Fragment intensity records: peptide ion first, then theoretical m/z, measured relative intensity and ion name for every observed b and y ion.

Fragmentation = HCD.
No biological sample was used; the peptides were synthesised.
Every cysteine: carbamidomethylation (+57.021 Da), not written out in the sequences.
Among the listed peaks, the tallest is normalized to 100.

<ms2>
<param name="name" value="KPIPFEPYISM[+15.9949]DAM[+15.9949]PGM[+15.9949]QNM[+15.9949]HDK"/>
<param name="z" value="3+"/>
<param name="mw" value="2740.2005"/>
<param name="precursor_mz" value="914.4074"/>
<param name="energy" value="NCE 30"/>
<mz_array>1089.445 545.226 339.239 1085.603 712.403 717.852 972.519 753.371 226.155 262.140 546.234 1201.992 618.744 1236.481 1015.410 399.199 1652.770 147.113 660.277 992.392 1434.697 788.336 1505.734 654.263 826.889 935.371 583.360 1319.670 586.821 1307.518 543.305 496.700 405.231</mz_array>
<intensity_array>100 84 75 45 37 36 27 21 15 14 14 13 12 12 11 11 10 9 8 8 8 8 8 8 7 6 5 5 5 5 4 4 3</intensity_array>
<ann>"y9" "y9^2" "b3" "b9" "b6" "b12^2" "b8" "b13^2" "b2" "y2" "y4" "y20^2" "y10^2" "y10" "y17^2" "y3" "b14" "y1" "y5" "y8" "b12" "y6" "b13" "y11^2" "b14^2" "y7" "b5" "b11" "b10^2" "y11" "b9^2" "y8^2" "b7^2"</ann>
</ms2>

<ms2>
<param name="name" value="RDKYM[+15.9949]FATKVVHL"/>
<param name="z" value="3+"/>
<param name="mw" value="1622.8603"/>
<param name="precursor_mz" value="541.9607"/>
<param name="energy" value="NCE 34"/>
<mz_array>269.161 696.440 628.826 368.229 579.292 132.102 429.202 563.294 400.230 595.393 746.890 767.477 467.298 678.361 272.135 464.721 282.150 914.546 710.329 355.668 1029.482 928.435 348.724</mz_array>
<intensity_array>100 33 27 23 23 22 20 18 18 14 13 13 13 12 12 12 10 10 9 7 7 7 5</intensity_array>
<ann>"y2" "y6" "b10^2" "y3" "b9^2" "y1" "b6^2" "b4" "b3" "y5" "b12^2" "y7" "y4" "b11^2" "b2" "b7^2" "b4^2" "y8" "b5" "b5^2" "b8" "b7" "y6^2"</ann>
</ms2>

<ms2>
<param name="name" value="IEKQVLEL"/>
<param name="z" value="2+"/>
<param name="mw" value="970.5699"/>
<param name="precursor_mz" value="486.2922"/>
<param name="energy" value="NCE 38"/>
<mz_array>243.134 132.102 499.287 598.356 356.224 371.229 729.451 711.440 261.145 858.493 840.483 374.229 299.682 473.297 250.147</mz_array>
<intensity_array>100 50 36 33 16 11 7 5 4 2 2 2 1 1 1</intensity_array>
<ann>"b2" "y1" "b4" "b5" "b6^2" "b3" "y6" "b6" "y2" "y7" "b7" "y3" "b5^2" "y4" "b4^2"</ann>
</ms2>

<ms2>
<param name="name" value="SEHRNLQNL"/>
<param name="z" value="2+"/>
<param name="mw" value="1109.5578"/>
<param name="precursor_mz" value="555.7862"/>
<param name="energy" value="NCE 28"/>
<mz_array>490.239 433.217 865.427 447.749 737.369 246.145 894.490 757.432 369.188 217.082 624.285 354.141 510.242 374.203 979.470 132.102 512.270 312.646 487.287 601.330</mz_array>
<intensity_array>100 71 54 45 28 26 16 14 10 9 8 8 8 6 6 4 4 3 1 1</intensity_array>
<ann>"b8^2" "b7^2" "b7" "y7^2" "b6" "y2" "y7" "y6" "b6^2" "b2" "b5" "b3" "b4" "y3" "b8" "y1" "y8^2" "b5^2" "y4" "y5"</ann>
</ms2>

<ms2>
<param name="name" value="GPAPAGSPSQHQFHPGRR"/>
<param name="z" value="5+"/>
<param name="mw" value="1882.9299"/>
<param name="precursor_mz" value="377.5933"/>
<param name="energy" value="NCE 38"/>
<mz_array>175.119 155.081 226.119 485.294 243.151 323.171 517.773 451.230 625.318 130.085 449.244 385.214 394.208 345.518 622.353 769.422</mz_array>
<intensity_array>100 56 52 32 29 28 25 18 18 18 15 10 5 4 4 3</intensity_array>
<ann>"y1" "b2" "b3" "y4" "y4^2" "b4" "y8^2" "b6" "y10^2" "y3^3" "y7^2" "y6^2" "b5" "y8^3" "y5" "y6"</ann>
</ms2>

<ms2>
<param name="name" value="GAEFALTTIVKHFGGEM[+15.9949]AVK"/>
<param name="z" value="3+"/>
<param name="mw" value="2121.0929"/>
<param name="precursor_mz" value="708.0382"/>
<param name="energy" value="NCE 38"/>
<mz_array>129.066 258.108 991.467 147.113 854.408 707.339 767.408 1119.562 246.181 464.254 496.237 476.214 317.218 666.361 1218.630 405.177 609.819 716.884 650.318 1331.714 859.469 823.950 933.003 560.284</mz_array>
<intensity_array>100 81 47 35 30 29 21 18 18 16 14 13 11 10 10 10 6 6 5 5 4 4 3 3</intensity_array>
<ann>"b2" "b3" "y9" "y1" "y8" "y7" "y14^2" "y10" "y2" "y4" "y9^2" "b5" "y3" "y12^2" "y11" "b4" "y11^2" "y13^2" "y6" "y12" "y16^2" "y15^2" "y17^2" "y10^2"</ann>
</ms2>